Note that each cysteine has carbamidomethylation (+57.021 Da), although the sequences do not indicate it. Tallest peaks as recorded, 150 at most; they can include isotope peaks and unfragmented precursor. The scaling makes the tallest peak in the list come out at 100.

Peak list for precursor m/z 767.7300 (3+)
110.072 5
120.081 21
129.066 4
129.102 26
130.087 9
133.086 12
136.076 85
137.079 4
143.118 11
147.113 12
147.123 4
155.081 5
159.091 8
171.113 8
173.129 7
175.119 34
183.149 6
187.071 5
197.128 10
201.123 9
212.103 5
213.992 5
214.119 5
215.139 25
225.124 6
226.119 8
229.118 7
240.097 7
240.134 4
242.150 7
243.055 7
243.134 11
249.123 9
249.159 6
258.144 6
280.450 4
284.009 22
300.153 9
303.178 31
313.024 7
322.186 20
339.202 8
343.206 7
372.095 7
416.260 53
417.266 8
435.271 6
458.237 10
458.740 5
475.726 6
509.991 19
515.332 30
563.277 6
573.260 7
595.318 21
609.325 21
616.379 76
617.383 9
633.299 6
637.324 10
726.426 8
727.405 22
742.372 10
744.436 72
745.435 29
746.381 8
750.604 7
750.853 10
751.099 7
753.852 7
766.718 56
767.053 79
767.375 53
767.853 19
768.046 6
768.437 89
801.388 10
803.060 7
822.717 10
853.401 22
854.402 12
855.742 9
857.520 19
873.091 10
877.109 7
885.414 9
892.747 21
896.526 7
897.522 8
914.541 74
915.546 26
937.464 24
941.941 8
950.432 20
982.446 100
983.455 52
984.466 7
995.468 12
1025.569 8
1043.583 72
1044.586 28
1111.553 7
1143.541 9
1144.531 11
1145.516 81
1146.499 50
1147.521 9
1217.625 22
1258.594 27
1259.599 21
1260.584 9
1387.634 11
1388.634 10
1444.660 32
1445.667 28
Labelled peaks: y1 = 175.119 | y2 = 303.178 | y3 = 416.260 | y4 = 515.332 | y5 = 616.379 | y6 = 744.436 | y7 = 857.520 | y8 = 914.541 | y9 = 1043.583 | b5 = 595.318 | b7 = 853.401 | b8 = 982.446 | b9 = 1145.516 | b9^2 = 573.260 | b10 = 1258.594 | b11 = 1387.634 | b12 = 1444.660 | y6-H2O = 726.426 | y6-NH3 = 727.405 | y8-H2O = 896.526 | y8-NH3 = 897.522 | y9-H2O = 1025.569 | b15-NH3^2 = 885.414 | internal GL-CO = 143.118 | internal GL = 171.113 | internal TV-CO = 173.129 | internal EG = 187.071 | internal TV = 201.123 | internal IE-CO = 215.139 | internal IE-H2O = 225.124 | internal LD = 229.118 | internal LQ = 242.150 | internal IE = 243.134 | internal IEG = 300.153 | Imm-Y = 136.076 | Imm-Y+i = 137.079 | y3+i = 417.266 | y5+i = 617.383 | y6+i = 745.435 | b7+i = 854.402 | y8+i = 915.546 | b8+i = 983.455 | b8+2i = 984.466 | y9+i = 1044.586 | b10+i = 1259.599 | b11+i = 1388.634 | b12+i = 1445.667
Suggested sequence: (-17.03)-QRVLDEEEYIEGLQTVIQR
How sure: firm, 99%
Modified residues: cyclisation to pyroglutamate on the N-terminus; Elemental formula: C100H161N27O35; Mass error: +1.4 ppm; Bonds covered: 13 of 18; Organism: Homo sapiens; Observed mass: 2300.168 Da

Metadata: The sample comes from Homo sapiens. The sample was digested using trypsin. Fragmentation was carried out by HCD.